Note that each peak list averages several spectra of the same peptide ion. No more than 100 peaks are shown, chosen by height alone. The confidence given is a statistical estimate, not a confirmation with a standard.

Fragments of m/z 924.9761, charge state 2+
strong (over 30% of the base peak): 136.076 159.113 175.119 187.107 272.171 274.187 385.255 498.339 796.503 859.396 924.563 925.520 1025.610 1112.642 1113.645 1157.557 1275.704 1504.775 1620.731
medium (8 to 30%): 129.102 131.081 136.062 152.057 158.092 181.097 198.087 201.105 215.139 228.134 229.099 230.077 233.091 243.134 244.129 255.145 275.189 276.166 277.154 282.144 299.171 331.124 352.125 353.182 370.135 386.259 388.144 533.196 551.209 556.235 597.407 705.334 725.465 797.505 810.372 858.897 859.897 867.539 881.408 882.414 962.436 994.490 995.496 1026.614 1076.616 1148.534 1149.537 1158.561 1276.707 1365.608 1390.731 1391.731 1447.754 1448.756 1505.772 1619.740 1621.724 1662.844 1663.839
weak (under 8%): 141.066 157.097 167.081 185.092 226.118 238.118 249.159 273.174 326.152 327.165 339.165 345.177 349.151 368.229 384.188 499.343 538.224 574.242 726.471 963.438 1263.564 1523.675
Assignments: 175.119 = y1; 272.171 = y2; 385.255 = y3; 498.339 = y4; 597.407 = y5; 725.465 = y6; 796.503 = y7; 867.539 = y8; 1025.610 = y10; 1112.642 = y11; 1275.704 = y12; 1390.731 = y13; 1447.754 = y14; 1504.775 = y15; 1662.844 = y17; 187.107 = b2; 244.129 = b3; 345.177 = b4; 574.242 = b7; 158.092 = y1-NH3; 255.145 = y2-NH3; 368.229 = y3-NH3; 226.118 = b3-H2O; 327.165 = b4-H2O; 384.188 = b5-H2O; 556.235 = b7-H2O; 159.113 = a2; 129.102 = internal VG-CO; 157.097 = internal VG; 228.134 = internal QV; 230.077 = internal GGD; 299.171 = internal AQV; 331.124 = internal TGGD; 136.076 = immonium Y; 273.174 = y2+i; 386.259 = y3+i; 499.343 = y4+i; 726.471 = y6+i; 797.505 = y7+i; 1026.614 = y10+i; 1113.645 = y11+i; 1276.707 = y12+i; 1391.731 = y13+i; 1448.756 = y14+i; 1505.772 = y15+i; 1663.839 = y17+i
Match: SVGTGGDYSTGAAQVILPR
ID confidence: 99%
Alternative assignments: nothing close
PTMs: none | Calculated monoisotopic mass: 1847.9377 Da | Protein: Trimethylamine-N-oxide reductase 1 (torA, P33225) | Location: 183-201 | Residues the ladder does not order: S1-V2, T10-G11

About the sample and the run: The sample was prepared from Escherichia coli. Fragmentation used: HCD.